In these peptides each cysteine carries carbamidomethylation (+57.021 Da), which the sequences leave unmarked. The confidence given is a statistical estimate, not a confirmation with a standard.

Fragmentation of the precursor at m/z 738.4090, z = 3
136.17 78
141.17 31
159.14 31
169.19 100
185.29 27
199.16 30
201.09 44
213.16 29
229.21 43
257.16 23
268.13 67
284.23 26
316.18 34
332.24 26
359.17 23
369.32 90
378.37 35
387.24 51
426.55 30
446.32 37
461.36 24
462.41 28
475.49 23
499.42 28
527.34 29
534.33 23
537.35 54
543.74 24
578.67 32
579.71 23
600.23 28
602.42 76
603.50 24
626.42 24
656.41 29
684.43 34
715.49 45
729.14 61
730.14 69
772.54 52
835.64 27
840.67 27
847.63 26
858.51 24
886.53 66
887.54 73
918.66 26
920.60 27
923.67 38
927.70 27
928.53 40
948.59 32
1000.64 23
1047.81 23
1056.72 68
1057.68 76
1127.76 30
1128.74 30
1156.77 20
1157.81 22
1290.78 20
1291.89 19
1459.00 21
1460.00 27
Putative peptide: (+26)-AAVTPAFAPAYAGINGLGVSLAR
Probability correct: 85%
Could also be: none
Mass error: +2.1 ppm | Explained intensity: 49% | Observed mass: 2212.205 Da | Stretches of unproven order: A1-A2, P5-A6, P9-A10, G13-I14, G18-V19, L21-R23
Fragment assignments:
Imm-Y: 136.17
a2: 141.17
b2: 169.19
b4^2: 185.29
y2-17: 229.21
b3: 268.13
y3: 359.17
b4: 369.32
y4: 446.32
b10^2: 462.41
y5-18: 527.34
b6: 537.35
b11^2: 543.74
y6: 602.42
y6 isotope: 603.50
a7: 656.41
b7: 684.43
y7: 715.49
y15^2: 730.14
y8: 772.54
y9: 886.53
y11: 1056.72
y12: 1127.76
y13: 1290.78
y13 isotope: 1291.89
y15: 1459.00

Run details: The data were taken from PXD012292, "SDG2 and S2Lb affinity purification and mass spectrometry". Organism(s): Arabidopsis thaliana. Experimental condition: material: seedlings; time: 10 days old. Enzymatic digestion was performed using trypsin. The instrument used was Orbitrap Fusion. The fragment scans are low resolution (about ±0.5 m/z).